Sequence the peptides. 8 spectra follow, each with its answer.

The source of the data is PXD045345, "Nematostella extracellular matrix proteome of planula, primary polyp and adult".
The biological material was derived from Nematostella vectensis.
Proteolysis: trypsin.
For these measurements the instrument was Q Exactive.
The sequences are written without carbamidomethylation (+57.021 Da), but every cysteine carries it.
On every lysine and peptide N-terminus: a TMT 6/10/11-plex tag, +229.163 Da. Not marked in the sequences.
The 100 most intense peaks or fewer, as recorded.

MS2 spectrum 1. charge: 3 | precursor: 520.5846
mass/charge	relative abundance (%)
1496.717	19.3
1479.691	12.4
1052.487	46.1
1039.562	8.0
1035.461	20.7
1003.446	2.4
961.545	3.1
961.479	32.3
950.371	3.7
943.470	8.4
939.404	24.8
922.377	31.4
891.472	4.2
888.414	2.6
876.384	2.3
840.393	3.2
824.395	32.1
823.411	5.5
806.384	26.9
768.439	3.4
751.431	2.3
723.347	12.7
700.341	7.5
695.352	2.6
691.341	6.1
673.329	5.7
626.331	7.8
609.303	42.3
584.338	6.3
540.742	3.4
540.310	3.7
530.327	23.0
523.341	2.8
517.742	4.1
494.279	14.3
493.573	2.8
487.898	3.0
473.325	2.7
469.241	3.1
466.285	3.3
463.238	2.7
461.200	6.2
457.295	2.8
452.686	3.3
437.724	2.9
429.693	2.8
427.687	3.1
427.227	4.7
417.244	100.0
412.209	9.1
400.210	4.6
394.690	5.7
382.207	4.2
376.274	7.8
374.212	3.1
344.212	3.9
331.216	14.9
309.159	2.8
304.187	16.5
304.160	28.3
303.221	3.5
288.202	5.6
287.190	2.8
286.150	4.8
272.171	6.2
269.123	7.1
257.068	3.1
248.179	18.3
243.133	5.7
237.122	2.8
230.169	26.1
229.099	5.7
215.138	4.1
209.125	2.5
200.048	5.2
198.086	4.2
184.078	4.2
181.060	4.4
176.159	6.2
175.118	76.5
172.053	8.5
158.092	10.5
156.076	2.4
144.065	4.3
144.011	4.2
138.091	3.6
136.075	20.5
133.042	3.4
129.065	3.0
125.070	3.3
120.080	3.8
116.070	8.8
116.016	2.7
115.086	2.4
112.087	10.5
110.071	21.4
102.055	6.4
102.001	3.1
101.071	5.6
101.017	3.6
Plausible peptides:
* TYDNM(+15.99)CLLER: confident
Fragment matches: imm(E) at 102.055, imm(R-NH3) at 112.087, imm(C(cam)) at 133.042, imm(Y) at 136.075, y1-NH3 at 158.092, y1 at 175.118, y3(2+) at 209.125, whole tag at 230.169, y2-H2O at 286.150, a1 at 303.221, y2 at 304.160, b1 at 331.216, y3 at 417.244, a2 at 466.285, b2 at 494.279, y4 at 530.327, b3 at 609.303, y5-NH3 at 673.329, a4 at 695.352, b4 at 723.347, b5-CH4SO at 806.384

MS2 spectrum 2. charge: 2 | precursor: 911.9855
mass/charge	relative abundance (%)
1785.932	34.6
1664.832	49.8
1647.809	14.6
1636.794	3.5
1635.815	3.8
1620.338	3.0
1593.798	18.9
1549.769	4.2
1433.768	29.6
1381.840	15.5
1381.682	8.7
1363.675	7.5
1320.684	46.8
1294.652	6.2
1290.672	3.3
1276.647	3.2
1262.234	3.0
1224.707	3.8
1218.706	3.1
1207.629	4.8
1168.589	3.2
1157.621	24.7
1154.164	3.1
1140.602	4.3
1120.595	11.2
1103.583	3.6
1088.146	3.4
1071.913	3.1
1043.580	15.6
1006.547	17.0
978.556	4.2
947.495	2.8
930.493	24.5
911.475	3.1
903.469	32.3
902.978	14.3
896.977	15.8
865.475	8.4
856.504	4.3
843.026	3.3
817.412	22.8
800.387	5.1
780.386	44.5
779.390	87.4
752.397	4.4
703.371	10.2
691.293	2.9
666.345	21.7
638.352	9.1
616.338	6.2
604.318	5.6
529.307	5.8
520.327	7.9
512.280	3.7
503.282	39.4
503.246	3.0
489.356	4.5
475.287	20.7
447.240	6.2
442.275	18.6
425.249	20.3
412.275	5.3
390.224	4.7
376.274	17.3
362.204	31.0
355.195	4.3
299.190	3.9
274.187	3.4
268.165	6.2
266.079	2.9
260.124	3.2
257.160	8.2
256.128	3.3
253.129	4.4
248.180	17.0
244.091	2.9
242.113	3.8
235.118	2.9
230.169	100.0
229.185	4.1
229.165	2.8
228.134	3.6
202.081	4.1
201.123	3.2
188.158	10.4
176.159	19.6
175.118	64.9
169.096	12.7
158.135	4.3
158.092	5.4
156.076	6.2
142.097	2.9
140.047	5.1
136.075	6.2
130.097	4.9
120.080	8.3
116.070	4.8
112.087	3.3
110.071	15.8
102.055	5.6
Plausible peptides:
* CIYNLLNSSSPAVR: confident
Fragment matches: imm(R-NH3) at 112.087, imm(Y) at 136.075, y1-NH3 at 158.092, internal PA at 169.096, y1 at 175.118, internal NS at 202.081, internal NL at 228.134, whole tag at 230.169, internal SPA at 256.128, y2-NH3 at 257.160, internal PAV at 268.165, y2 at 274.187, internal SPAV at 355.195, a1 at 362.204, y4-NH3 at 425.249, y4 at 442.275, a2 at 475.287, b2 at 503.282, y5-NH3 at 512.280, y5 at 529.307, y6 at 616.338, a3 at 638.352, b3 at 666.345, y7 at 703.371, y8-NH3 at 800.387, y8 at 817.412, p-H2O(2+) at 902.978, p-NH3(2+) at 903.469, y9 at 930.493, a6 at 978.556, b6 at 1006.547, y10 at 1043.580, b7 at 1120.595, y11-NH3 at 1140.602, y11 at 1157.621, b8 at 1207.629, b9-H2O at 1276.647, b9 at 1294.652, y12 at 1320.684, b10-H2O at 1363.675, b10 at 1381.682, y13 at 1433.768, b12 at 1549.769

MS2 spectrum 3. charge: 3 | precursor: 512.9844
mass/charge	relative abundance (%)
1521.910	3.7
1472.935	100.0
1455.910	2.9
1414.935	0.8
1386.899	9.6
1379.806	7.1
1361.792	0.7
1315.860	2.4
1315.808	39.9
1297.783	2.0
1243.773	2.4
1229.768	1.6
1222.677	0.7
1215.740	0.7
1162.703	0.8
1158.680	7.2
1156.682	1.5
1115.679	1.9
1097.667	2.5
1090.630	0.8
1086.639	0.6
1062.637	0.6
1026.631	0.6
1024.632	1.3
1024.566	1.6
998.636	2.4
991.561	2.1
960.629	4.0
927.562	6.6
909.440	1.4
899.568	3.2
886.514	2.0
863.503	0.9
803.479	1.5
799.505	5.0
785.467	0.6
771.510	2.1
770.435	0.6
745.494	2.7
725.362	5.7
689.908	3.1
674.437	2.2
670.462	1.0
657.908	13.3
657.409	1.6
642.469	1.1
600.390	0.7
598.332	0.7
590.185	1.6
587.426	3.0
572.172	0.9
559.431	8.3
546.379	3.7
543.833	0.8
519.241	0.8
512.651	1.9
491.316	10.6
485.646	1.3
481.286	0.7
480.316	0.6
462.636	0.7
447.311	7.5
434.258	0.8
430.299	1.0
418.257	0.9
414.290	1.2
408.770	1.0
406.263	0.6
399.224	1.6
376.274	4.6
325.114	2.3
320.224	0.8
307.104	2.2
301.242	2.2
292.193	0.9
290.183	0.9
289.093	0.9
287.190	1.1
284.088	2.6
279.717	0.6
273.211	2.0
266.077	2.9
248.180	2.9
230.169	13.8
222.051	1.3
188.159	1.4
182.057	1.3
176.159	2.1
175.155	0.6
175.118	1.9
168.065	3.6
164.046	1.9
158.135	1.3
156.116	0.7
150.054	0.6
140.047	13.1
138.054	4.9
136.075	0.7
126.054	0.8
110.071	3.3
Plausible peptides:
* KM(+15.99)EQVAK: probable
Fragment matches: whole tag at 230.169, y1 at 376.274, y2 at 447.311, y3 at 546.379, a1 at 559.431, b1 at 587.426, y4-NH3 at 657.409, b2-CH4SO at 670.462, y4 at 674.437, y5-H2O at 785.467, b3-CH4SO at 799.505, y5 at 803.479, b3 at 863.503, y6-CH4SO at 886.514, b4-CH4SO at 927.562, b4 at 991.561, b5-CH4SO at 1026.631, a5 at 1062.637, b5 at 1090.630, b6-CH4SO at 1097.667

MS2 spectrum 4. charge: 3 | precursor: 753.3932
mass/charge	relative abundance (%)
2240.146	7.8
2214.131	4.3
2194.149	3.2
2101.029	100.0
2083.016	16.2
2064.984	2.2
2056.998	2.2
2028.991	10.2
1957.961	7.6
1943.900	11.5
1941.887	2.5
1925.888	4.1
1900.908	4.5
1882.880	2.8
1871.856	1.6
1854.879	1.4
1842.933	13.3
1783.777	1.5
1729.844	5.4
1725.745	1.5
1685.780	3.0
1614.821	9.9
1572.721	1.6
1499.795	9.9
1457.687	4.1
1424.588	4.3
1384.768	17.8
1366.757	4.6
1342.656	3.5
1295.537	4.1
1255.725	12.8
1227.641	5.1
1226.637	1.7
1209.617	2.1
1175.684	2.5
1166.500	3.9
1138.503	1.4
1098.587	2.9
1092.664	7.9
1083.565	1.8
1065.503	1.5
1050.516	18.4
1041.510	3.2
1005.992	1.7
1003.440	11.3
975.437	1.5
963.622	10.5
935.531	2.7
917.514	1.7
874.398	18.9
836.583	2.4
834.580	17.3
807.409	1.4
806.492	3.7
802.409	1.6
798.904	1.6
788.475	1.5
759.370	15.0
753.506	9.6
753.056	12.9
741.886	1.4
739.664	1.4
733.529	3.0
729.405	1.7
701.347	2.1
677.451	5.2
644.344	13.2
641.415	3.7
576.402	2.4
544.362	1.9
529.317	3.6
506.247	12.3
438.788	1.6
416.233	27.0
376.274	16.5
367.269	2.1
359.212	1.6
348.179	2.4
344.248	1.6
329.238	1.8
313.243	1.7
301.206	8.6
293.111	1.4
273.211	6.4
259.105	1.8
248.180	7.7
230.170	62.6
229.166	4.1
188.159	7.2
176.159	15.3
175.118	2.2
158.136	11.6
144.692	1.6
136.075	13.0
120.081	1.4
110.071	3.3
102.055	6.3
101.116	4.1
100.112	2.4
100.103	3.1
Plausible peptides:
* ADLDDDEYEETKK: confident
Fragment matches: imm(E) at 102.055, imm(Y) at 136.075, whole tag at 230.170, a1 at 273.211, b1 at 301.206, y2(2+) at 367.269, y1 at 376.274, b2 at 416.233, b3 at 529.317, b4 at 644.344, y2 at 733.529, y8-NH3(2+) at 741.886, b5 at 759.370, y9-H2O(2+) at 798.904, y3 at 834.580, b6 at 874.398, y4 at 963.622, a7 at 975.437, b7 at 1003.440, y5 at 1092.664, a8 at 1138.503, b8 at 1166.500, y6 at 1255.725, b9 at 1295.537, y7-H2O at 1366.757, y7 at 1384.768, b10 at 1424.588, y8 at 1499.795, y9 at 1614.821, y10 at 1729.844, y11 at 1842.933, b12 at 1882.880, y12 at 1957.961

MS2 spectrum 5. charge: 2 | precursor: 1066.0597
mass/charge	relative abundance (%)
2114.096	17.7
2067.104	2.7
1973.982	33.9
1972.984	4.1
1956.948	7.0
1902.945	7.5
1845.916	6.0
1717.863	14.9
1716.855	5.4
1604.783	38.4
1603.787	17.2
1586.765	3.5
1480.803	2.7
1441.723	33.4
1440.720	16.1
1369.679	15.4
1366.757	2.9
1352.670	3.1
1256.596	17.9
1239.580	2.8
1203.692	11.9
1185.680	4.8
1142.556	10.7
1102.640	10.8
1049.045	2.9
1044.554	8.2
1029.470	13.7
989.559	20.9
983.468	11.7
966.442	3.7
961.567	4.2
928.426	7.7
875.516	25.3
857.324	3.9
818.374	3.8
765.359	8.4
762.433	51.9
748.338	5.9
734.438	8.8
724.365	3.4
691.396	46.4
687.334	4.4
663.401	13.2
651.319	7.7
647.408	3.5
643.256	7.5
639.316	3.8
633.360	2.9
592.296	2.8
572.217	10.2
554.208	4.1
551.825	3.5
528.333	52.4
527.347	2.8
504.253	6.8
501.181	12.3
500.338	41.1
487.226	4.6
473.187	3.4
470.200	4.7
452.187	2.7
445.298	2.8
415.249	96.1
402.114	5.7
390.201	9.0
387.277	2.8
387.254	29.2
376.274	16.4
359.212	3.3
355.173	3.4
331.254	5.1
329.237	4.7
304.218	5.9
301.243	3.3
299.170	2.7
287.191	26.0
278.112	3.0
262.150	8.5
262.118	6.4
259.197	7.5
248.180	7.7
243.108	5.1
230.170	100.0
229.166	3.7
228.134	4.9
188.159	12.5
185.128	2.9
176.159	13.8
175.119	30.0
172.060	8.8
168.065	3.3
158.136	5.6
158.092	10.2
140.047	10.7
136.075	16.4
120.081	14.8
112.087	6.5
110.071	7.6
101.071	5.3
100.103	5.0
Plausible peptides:
* GQIYALNLTYNFNQSR: confident
Fragment matches: imm(Q) at 101.071, imm(R-NH3) at 112.087, imm(F) at 120.081, imm(Y) at 136.075, y1-NH3 at 158.092, y1 at 175.119, internal AL at 185.128, internal LN at 228.134, whole tag at 230.170, internal NQ at 243.108, a1 at 259.197, internal NF at 262.118, y2 at 262.150, internal YN at 278.112, b1 at 287.191, internal ALN at 299.170, a2 at 387.254, b2 at 415.249, y4-NH3 at 487.226, a3 at 500.338, y4 at 504.253, b3 at 528.333, y5 at 651.319, a4 at 663.401, b4 at 691.396, a5 at 734.438, y6-NH3 at 748.338, b5 at 762.433, y6 at 765.359, b6 at 875.516, y7 at 928.426, a7 at 961.567, b7 at 989.559, y8 at 1029.470, b8 at 1102.640, y9 at 1142.556, b9-H2O at 1185.680, b9 at 1203.692, y10-NH3 at 1239.580, y10 at 1256.596, b10 at 1366.757, y11 at 1369.679, y12 at 1440.720, b11 at 1480.803, y13-NH3 at 1586.765, y13 at 1603.787, y14 at 1716.855

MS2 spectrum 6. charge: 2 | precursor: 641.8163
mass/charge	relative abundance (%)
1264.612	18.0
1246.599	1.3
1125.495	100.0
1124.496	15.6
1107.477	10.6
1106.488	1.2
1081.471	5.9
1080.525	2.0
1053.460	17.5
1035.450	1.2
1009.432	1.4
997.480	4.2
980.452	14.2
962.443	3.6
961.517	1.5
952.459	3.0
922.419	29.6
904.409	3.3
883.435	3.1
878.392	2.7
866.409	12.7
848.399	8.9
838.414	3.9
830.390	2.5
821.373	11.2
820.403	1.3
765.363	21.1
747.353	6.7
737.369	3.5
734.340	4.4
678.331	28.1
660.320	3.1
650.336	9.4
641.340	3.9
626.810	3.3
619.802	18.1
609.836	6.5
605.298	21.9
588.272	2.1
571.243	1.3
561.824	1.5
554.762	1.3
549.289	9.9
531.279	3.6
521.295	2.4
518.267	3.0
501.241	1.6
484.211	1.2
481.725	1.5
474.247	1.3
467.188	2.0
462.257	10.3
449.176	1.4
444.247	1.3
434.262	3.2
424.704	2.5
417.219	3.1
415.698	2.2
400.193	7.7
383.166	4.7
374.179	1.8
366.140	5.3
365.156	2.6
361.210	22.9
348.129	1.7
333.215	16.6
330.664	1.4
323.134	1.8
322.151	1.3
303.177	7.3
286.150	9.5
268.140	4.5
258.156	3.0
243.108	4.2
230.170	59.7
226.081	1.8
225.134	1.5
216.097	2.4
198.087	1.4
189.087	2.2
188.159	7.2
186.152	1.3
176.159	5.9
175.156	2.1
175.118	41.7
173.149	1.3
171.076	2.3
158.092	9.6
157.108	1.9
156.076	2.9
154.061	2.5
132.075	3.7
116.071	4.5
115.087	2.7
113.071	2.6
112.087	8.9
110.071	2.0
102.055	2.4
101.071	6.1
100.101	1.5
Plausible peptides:
* MTSESTNQR: confident
Fragment matches: imm(Q) at 101.071, imm(E) at 102.055, imm(R-NH3) at 112.087, y1-H2O at 157.108, y1-NH3 at 158.092, internal TS-H2O at 171.076, y1 at 175.118, internal TS at 189.087, internal TN-H2O at 198.087, internal TN at 216.097, whole tag at 230.170, internal NQ at 243.108, y2-NH3 at 286.150, y2 at 303.177, a1 at 333.215, b1 at 361.210, y3-NH3 at 400.193, y3 at 417.219, a2 at 434.262, b2-H2O at 444.247, b2 at 462.257, y4-NH3 at 501.241, y4 at 518.267, a3 at 521.295, b3-H2O at 531.279, b3 at 549.289, y5-NH3 at 588.272, y5 at 605.298, a4 at 650.336, b4-H2O at 660.320, b4 at 678.331, y6 at 734.340, a5 at 737.369, b5-H2O at 747.353, b5 at 765.363, y7 at 821.373, a6 at 838.414, b6-H2O at 848.399, b6 at 866.409, y8-H2O at 904.409, y8 at 922.419, a7 at 952.459, b7-H2O at 962.443, b7 at 980.452

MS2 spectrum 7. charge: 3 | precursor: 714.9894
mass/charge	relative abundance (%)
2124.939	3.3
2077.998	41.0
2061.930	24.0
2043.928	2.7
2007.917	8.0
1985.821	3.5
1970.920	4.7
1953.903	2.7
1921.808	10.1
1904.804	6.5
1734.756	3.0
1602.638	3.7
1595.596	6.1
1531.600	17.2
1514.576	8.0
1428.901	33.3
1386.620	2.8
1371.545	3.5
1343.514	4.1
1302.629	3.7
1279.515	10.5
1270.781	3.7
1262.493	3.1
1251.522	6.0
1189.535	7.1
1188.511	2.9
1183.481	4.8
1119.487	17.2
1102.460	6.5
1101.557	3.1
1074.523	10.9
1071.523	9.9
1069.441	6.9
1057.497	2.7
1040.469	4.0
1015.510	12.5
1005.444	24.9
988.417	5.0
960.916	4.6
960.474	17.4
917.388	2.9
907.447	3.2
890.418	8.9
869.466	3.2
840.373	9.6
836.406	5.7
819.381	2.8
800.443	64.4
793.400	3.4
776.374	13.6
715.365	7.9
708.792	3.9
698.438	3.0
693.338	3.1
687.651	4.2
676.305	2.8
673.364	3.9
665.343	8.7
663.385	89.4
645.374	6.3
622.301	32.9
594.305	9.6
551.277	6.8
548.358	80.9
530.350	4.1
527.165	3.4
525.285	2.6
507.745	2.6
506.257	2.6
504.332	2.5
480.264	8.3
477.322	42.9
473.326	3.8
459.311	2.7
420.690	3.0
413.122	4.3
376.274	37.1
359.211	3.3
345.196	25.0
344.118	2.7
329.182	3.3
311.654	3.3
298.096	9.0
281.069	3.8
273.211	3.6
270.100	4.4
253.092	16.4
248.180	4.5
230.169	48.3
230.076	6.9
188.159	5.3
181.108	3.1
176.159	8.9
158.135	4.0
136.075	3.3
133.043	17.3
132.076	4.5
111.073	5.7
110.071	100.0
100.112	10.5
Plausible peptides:
* DYNAM(+15.99)NDNCHDATK: confident
Fragment matches: imm(H) at 110.071, imm(H) iso1 at 111.073, imm(C(cam)) at 133.043, imm(Y) at 136.075, internal ND at 230.076, whole tag at 230.169, internal HD at 253.092, internal CH-CO at 270.100, internal CH at 298.096, internal NDN at 344.118, b1 at 345.196, y1 at 376.274, internal CHD at 413.122, y2-H2O at 459.311, y2 at 477.322, a2 at 480.264, internal DNCH at 527.165, y3-H2O at 530.350, y3 at 548.358, a3 at 594.305, b3 at 622.301, y4-H2O at 645.374, y4 at 663.385, a4 at 665.343, b4-NH3 at 676.305, b4 at 693.338, b5-CH4SO at 776.374, y5 at 800.443, b5 at 840.373, b6-CH4SO at 890.418, y6 at 960.474, b7-CH4SO at 1005.444, y7-NH3 at 1057.497, b7 at 1069.441, y7 at 1074.523, b8-CH4SO at 1119.487, b8 at 1183.481, y8 at 1189.535, b9-CH4SO at 1279.515, b9 at 1343.514, y10-CH4SO at 1386.620, b11-CH4SO at 1531.600, b11 at 1595.596, b12-CH4SO at 1602.638, y13-CH4SO at 1734.756

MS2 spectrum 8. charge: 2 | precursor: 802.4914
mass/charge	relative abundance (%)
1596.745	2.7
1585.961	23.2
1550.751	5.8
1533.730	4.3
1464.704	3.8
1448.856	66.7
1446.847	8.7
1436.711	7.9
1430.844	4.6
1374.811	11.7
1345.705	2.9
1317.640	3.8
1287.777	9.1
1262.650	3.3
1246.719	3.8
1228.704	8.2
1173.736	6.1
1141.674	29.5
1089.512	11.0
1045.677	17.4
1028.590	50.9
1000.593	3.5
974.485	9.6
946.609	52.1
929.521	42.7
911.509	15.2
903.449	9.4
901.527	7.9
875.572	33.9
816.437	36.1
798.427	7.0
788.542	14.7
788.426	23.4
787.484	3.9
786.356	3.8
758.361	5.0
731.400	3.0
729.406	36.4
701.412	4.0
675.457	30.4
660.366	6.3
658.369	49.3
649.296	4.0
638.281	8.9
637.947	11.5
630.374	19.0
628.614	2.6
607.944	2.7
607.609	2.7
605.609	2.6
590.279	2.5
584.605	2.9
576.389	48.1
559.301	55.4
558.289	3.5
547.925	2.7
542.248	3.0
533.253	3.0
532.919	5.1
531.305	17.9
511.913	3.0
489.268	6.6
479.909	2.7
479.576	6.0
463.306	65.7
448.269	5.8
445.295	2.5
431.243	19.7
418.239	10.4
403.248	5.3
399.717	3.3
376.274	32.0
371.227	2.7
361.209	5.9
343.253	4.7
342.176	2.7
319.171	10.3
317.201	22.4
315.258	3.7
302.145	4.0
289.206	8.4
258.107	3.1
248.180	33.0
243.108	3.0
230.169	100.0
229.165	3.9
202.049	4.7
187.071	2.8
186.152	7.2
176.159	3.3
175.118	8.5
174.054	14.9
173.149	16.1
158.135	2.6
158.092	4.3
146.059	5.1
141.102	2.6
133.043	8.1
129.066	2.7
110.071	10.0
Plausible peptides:
* SNQVASLVISK: confident
Fragment matches: whole tag at 230.169, internal NQ at 243.108, a1 at 289.206, b1 at 317.201, internal NQV at 342.176, internal VASL at 371.227, y1 at 376.274, a2 at 403.248, b2 at 431.243, y2-H2O at 445.295, y2 at 463.306, a3 at 531.305, b3 at 559.301, y3 at 576.389, a4 at 630.374, b4 at 658.369, y4 at 675.457, a5 at 701.412, b5 at 729.406, y5 at 788.542, b6-H2O at 798.427, b6 at 816.437, y6 at 875.572, a7 at 901.527, b7-H2O at 911.509, b7 at 929.521, y7 at 946.609, a8 at 1000.593, b8 at 1028.590, y8 at 1045.677, b9 at 1141.674, y9 at 1173.736, b10 at 1228.704, y10 at 1287.777